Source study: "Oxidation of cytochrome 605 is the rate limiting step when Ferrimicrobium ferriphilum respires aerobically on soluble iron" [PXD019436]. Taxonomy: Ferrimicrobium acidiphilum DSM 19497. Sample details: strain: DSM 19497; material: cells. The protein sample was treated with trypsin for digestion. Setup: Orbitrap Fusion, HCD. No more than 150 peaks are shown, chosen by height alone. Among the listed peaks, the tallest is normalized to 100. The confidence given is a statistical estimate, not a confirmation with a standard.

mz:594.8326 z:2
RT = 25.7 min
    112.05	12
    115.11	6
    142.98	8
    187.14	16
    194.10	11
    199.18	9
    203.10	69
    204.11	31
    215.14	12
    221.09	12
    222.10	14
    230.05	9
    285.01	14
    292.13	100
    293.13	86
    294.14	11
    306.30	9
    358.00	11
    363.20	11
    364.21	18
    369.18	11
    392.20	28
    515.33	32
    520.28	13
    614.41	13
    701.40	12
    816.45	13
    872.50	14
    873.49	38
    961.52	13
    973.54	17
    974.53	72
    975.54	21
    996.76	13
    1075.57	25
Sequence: LTTGSN(deam)VGVLAR, 98%
Modifications: deamidation on N6 | Molecular formula: C50H89N15O18 | Calculated monoisotopic mass: 1187.6510 Da | Error: -0.3 ppm | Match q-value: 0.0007 | Protein: NADH-quinone oxidoreductase subunit J (nuoJ, A0A0D8FWL4) | Observed mass: 1187.651 Da | Order taken from the database: S5-N6, G8-R12
Peak identities:
515.33  y5
614.41  y6
816.45  y8
873.49  y9
974.53  y10
1075.57  y11
215.14  b2
187.14  a2
975.54  y10 iso1